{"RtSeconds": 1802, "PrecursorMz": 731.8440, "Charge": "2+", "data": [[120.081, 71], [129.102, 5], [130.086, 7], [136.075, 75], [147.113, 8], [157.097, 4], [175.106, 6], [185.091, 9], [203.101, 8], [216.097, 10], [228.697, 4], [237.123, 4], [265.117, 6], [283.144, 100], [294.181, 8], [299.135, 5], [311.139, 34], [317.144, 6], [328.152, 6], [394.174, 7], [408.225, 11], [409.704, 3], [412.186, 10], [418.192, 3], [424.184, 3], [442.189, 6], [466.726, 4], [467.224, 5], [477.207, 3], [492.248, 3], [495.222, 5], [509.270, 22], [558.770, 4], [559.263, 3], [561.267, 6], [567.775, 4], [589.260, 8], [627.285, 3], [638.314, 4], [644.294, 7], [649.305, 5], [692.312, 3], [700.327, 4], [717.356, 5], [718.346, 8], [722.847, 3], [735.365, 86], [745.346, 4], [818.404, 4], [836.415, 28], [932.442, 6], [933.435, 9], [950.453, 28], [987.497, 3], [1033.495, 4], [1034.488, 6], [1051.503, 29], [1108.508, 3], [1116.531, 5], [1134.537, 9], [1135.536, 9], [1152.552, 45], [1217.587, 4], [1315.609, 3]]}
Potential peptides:
- FYTTNTPETNFK, 99%
PTMs: none; Formula: C67H95N15O22; Precursor error: -2.8 ppm; Bonds covered: 11 of 11; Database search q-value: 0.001
Assignments: y1 +K (147.113), y2 +F (294.181), y3 +N (408.225), y4 +T (509.270), y5 +E (638.314), y6 +P (735.365), y7 +T (836.415), y8 +N (950.453), y9 +T (1051.503), y10 +T (1152.552), y11 +Y (1315.609), b2 +FY (311.139), b3 +T (412.186), y1-18 (129.102), y1-17 (130.086), y4-17 (492.248), y6-18 (717.356), y6-17 (718.346), y7-18 (818.404), y7-18(2+) (409.704), y8-18 (932.442), y8-17 (933.435), y8-18(2+) (466.726), y9-18 (1033.495), y10-18 (1134.537), y10-18(2+) (567.775), y11-18(2+) (649.305), b3-18 (394.174), b4-18 (495.222), a2 (283.144), parent-18(2+) (722.847), internal TT-28 (175.106), internal TT-18 (185.091), internal TT (203.101), internal TN (216.097), internal YT-28 (237.123), internal YT (265.117), internal TTN-18 (299.135), internal TTN (317.144), internal TPE (328.152), internal TTNT (418.192), internal PETNF (589.260), F immonium (120.081), Y immonium (136.075), y10-18+i (1135.536)

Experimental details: The peptides result from digestion with trypsin. Mass spectrometer Q Exactive HF, fragmentation HCD.